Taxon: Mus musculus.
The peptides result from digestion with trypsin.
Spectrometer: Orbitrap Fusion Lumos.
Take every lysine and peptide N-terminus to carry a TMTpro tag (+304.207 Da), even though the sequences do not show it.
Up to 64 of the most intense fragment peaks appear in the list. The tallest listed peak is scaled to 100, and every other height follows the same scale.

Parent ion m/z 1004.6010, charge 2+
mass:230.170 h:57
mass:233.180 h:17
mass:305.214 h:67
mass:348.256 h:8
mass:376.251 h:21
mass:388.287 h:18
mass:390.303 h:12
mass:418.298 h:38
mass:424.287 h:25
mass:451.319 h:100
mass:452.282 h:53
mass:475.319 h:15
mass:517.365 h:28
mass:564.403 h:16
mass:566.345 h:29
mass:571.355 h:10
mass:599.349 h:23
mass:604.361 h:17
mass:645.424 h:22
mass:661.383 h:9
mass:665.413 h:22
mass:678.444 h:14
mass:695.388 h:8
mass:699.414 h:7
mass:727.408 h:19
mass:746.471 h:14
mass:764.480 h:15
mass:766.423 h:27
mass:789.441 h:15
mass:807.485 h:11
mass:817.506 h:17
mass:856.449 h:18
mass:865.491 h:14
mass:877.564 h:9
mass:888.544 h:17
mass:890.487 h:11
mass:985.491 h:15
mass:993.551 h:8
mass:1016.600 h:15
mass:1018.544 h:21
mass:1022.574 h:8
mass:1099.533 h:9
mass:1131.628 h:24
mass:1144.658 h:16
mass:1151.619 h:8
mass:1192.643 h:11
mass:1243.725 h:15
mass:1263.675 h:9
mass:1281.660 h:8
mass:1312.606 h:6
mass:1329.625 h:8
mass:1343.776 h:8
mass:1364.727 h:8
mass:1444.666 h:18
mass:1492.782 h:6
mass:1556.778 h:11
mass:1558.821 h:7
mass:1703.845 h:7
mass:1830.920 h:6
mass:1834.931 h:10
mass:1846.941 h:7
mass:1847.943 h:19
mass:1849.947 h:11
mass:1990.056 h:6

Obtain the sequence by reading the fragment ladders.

Precursor m/z 1004.6010 at 2+ works out to 2007.187 Da neutral mass.

y ladder (C-terminus first), start = water + proton (19.018):
y1 451.319: +432.301 = K(+304.21)
y2 566.345: +115.026 = D
y3 665.413: +99.068 = V
y4 764.480: +99.067 = V
y5 877.564: +113.084 = L/I
Intact peptide (MH+) less the final y ion: 1130.63 = an open gap

Series: b; read from: N-terminus; start: a proton (1.007):
b1 376.251: +375.244 = A with the terminal +304.21
b2 475.319: +99.068 = V
b3 604.361: +129.042 = E
b4 661.383: +57.022 = G
b5 789.441: +128.058 = Q
b6 890.487: +101.046 = T
b7 1018.544: +128.057 = Q
b8 1131.628: +113.084 = L/I
b10 1343.776: +212.148 = a gap that may be L/I + V (this step gives no order)
Final b -> MH+ less water: 646.41 = an open gap

We match the spectrum to AVEGQTQLLVVDK, calculated mass 2007.186 Da. Telling L from I takes more than these masses.

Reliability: high
Marked peaks: 451.319 -> y1, 566.345 -> y2, 665.413 -> y3, 764.480 -> y4, 877.564 -> y5, 376.251 -> b1, 475.319 -> b2, 604.361 -> b3, 661.383 -> b4, 789.441 -> b5, 890.487 -> b6, 1018.544 -> b7, 1131.628 -> b8, 1343.776 -> b10, 746.471 -> y4-H2O, 348.256 -> a1, 305.214 -> cleaved tag